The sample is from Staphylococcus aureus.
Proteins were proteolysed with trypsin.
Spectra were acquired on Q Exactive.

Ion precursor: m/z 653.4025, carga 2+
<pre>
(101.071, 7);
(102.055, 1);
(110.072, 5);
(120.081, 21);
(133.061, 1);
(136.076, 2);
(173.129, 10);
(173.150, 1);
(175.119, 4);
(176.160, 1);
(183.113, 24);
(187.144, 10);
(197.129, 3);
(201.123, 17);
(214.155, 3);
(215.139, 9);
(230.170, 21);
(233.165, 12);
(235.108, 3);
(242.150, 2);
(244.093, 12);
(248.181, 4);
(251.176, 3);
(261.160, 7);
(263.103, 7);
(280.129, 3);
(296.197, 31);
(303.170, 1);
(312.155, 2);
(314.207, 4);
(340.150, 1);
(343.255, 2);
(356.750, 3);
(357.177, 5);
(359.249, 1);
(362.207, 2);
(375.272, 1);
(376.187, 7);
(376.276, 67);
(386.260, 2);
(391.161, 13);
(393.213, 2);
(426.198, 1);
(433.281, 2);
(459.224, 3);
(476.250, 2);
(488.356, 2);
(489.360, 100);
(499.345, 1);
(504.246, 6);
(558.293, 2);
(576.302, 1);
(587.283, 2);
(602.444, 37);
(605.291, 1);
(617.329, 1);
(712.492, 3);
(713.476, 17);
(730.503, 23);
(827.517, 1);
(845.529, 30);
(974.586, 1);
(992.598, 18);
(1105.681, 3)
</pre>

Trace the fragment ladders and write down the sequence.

For precursor m/z 653.4025 and charge 2+: neutral mass 1304.790 Da.

Series: y; read from: C-terminus; start: water plus a proton (19.018):
y1 376.276: +357.258 = K(+229.16)
y2 489.360: +113.084 = L/I
y3 602.444: +113.084 = L/I
y4 730.503: +128.059 = Q
y5 845.529: +115.026 = D
y6 992.598: +147.069 = F
y7 1105.681: +113.083 = L/I
Mass difference, last y ion to MH+: 200.12 = a gap that fits L/I + S, or T + V (order open)

Start at 1.007 (a proton) and follow the b series from the N-terminus:
b2 201.123: +200.116 = a gap that fits L/I + S, or T + V (order open)
b3 314.207: +113.084 = L/I
b5 576.302: +262.095 = a gap that fits D + F, or M + M (order open)

These singly charged ions give only part of the sequence: <200.116>LFDQLLK[+229.1629]. Read L as L or I.

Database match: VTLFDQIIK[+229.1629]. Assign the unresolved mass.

The gap of 200.116 is VT, calculated 200.116.
Calculated mass 1304.791 Da; observed 1304.790 Da.

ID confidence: near certain, 99%
Fragment annotation:
376.276 y1
489.360 y2
602.444 y3
730.503 y4
845.529 y5
992.598 y6
1105.681 y7
201.123 b2
314.207 b3
576.302 b5
359.249 y1-NH3
712.492 y4-H2O
713.476 y4-NH3
827.517 y5-H2O
974.586 y6-H2O
183.113 b2-H2O
296.197 b3-H2O
558.293 b5-H2O
173.129 a2
187.144 int TL-CO
197.129 int TL-H2O
214.155 int QI-CO
215.139 int TL
233.165 int LF-CO
235.108 int FD-CO
242.150 int QI
244.093 int DQ
261.160 int LF
263.103 int FD
357.177 int DQI
362.207 int TLF
376.187 int LFD
391.161 int FDQ
504.246 int LFDQ
101.071 Imm-Q
120.081 Imm-F
230.170 intact tag